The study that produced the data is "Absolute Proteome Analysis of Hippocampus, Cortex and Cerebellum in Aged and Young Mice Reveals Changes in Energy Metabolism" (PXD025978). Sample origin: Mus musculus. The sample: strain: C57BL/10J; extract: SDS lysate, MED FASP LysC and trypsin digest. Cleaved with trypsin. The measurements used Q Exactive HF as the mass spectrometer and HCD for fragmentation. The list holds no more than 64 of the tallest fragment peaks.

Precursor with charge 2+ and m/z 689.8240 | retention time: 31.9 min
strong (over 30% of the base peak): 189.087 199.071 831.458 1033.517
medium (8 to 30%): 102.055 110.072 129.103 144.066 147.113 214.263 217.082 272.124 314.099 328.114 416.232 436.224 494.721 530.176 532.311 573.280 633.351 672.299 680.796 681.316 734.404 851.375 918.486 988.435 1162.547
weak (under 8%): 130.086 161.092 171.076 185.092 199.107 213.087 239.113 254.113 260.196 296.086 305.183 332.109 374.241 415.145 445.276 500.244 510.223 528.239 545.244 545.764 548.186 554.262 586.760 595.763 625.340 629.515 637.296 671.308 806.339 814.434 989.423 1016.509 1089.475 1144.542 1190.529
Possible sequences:
1. DTEN(deam)SPTTSANLK: very high, 99%
Mods: deamidation on N4; Calculated monoisotopic mass: 1377.6260 Da; Precursor error: +5.4 ppm; Backbone bonds with an ion: 11 of 12; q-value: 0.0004
Annotated peaks: {"147.113": "y1", "260.196": "y2", "374.241": "y3", "445.276": "y4", "532.311": "y5", "633.351": "y6", "734.404": "y7", "831.458": "y8", "416.232": "y8 2+", "918.486": "y9", "1033.517": "y10", "1162.547": "y11", "217.082": "b2", "548.186": "b5", "129.103": "y1-H2O", "130.086": "y1-NH3", "814.434": "y8-NH3", "1144.542": "y11-H2O", "199.071": "b2-H2O", "328.114": "b3-H2O", "530.176": "b5-H2O", "189.087": "a2", "681.316": "prec-NH3 2+", "185.092": "internal SP", "199.107": "internal PT", "314.099": "internal EN(deam)S-H2O", "332.109": "internal EN(deam)S", "102.055": "immonium E"}